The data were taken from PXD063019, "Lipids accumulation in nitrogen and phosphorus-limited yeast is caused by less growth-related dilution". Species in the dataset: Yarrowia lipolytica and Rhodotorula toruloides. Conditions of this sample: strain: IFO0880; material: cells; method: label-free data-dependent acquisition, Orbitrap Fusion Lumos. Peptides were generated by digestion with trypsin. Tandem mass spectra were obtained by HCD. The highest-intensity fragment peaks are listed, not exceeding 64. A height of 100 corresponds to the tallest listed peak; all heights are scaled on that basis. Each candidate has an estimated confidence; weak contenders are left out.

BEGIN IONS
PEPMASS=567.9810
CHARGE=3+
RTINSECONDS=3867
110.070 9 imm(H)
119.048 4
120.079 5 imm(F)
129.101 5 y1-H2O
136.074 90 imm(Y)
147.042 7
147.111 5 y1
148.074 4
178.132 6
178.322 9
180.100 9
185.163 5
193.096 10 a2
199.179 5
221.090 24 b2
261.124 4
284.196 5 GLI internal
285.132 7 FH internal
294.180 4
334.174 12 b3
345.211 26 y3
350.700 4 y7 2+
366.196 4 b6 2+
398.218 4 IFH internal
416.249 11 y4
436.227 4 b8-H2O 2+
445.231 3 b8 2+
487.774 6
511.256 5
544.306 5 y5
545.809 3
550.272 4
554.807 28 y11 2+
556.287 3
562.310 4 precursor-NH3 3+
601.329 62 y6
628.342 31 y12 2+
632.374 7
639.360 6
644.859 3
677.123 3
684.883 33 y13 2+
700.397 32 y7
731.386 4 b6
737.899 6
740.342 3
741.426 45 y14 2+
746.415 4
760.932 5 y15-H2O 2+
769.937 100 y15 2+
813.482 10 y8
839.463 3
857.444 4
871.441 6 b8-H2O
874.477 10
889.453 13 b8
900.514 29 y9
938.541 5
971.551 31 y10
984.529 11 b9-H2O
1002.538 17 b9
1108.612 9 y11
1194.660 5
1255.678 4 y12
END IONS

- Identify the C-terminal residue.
  That is lysine (K).

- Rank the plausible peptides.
    YGLIFHASLVGQAPTK - 0.99

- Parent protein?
  Nucleolar protein 58 (AAT19DRAFT_9225, A0A2T0AJG6, Rhodotorula toruloides), residues 347 to 362; the same sequence is also encoded elsewhere (other genes: 3).

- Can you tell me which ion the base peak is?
  That peak, m/z 769.937, is y15 2+: the last 15 residues (GLIFHASLVGQAPTK), charge 2+.

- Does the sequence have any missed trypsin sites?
  No missed sites.

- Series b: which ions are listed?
  b2, b3, b6, b8 and b9.